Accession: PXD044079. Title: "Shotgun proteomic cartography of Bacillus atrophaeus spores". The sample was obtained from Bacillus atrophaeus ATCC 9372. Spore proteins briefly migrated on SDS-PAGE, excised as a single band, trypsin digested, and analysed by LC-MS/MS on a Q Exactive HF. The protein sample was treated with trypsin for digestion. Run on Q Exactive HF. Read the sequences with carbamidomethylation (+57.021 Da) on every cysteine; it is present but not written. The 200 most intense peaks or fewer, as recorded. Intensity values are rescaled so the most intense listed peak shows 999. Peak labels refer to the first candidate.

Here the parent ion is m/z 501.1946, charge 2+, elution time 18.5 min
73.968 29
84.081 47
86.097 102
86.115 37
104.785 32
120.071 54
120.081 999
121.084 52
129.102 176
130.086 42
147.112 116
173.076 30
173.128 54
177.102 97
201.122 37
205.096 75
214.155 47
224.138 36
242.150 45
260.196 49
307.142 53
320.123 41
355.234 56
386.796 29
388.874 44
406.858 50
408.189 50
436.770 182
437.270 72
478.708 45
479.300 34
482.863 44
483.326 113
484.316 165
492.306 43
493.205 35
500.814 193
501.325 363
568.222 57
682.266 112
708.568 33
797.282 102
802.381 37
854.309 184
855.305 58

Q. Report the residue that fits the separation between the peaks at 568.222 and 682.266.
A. The gap equals 114.044 and corresponds to asparagine (N), which has a residue mass of 114.043.

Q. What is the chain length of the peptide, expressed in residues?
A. It contains 8 residues.

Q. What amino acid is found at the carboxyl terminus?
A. Lysine (K)

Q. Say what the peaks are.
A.
y1 +K	147.11
y2 +C	307.14
y3 +T	408.19
y4 +C	568.22
y5 +N	682.27
y6 +D	797.28
y7 +G	854.31
b2 +FG	205.10
b3 +D	320.12
y1-H2O	129.10
y1-NH3	130.09
a2	177.10
immonium K-NH3	84.08
immonium F	120.08
immonium F+i	121.08
y7+i	855.31

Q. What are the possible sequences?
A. FGDNCTCK
Chance of being right: 99%
Could also be: none